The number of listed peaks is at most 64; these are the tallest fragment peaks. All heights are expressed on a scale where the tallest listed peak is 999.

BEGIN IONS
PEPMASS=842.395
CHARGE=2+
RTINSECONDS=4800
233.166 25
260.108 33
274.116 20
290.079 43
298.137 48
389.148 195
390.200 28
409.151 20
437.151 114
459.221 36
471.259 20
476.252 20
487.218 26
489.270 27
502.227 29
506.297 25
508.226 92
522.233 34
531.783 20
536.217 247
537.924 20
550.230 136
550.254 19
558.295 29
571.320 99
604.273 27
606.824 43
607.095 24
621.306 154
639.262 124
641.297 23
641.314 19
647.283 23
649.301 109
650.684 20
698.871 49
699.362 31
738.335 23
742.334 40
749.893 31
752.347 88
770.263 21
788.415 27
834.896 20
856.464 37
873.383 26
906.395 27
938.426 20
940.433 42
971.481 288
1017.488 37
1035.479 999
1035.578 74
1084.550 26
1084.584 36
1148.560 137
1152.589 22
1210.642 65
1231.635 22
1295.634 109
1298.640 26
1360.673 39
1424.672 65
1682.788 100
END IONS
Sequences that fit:
#1 VC[Carbamidomethyl]EFLPWIDETM[Oxidation]K, confident, 99%
Monoisotopic mass: 1682.7684 Da; Matched intensity: 66%; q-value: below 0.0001
Assignments:
260.11,b2
290.08,C[Carbamidomethyl]E internal
389.15,b3
390.20,EFL internal
437.15,C[Carbamidomethyl]EF internal
536.22,b4
550.23,C[Carbamidomethyl]EFL internal
621.31,a5
639.26,y5
649.30,b5
742.33,PWIDET internal
752.35,y6
938.43,y7
971.48,y8-64
1035.48,y8
1148.56,y9
1231.64,y10-64
1295.63,y10
1360.67,y11-64
1424.67,y11

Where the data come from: The peptides result from digestion with trypsin. Mass spectrometer used: timsTOF Pro.